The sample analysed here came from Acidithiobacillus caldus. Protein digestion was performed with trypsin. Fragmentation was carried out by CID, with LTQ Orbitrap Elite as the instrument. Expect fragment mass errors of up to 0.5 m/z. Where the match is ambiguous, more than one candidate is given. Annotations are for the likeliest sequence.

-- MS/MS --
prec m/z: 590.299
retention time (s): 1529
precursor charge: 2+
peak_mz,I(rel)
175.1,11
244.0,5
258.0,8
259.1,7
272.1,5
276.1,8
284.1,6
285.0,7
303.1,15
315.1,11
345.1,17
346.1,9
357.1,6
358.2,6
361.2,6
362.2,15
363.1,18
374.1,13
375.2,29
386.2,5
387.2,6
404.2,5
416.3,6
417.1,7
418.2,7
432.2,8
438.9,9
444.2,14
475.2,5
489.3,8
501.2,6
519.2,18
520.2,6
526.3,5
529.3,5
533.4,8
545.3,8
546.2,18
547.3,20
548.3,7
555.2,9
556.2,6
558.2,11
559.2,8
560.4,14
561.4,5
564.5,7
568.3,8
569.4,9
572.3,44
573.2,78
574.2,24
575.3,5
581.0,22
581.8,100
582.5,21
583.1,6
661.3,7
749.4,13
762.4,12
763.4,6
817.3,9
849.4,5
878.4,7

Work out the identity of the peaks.
175.1 → y1 +R
276.1 → y2 +T
363.1 → y3 +S
519.2 → y5 +GV
762.4 → y7 +NE
533.4 → y9++ +FR
661.3 → b5
817.3 → b7 +GV
345.1 → y3-H2O
501.2 → y5-H2O
244.0 → b2-H2O
581.8 → precursor-H2O++
520.2 → y5 13C
763.4 → y7 13C

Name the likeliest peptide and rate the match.
NFRNEGVSTR
Confidence: firm

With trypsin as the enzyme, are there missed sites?
Yes; the enzyme missed 1, after R3.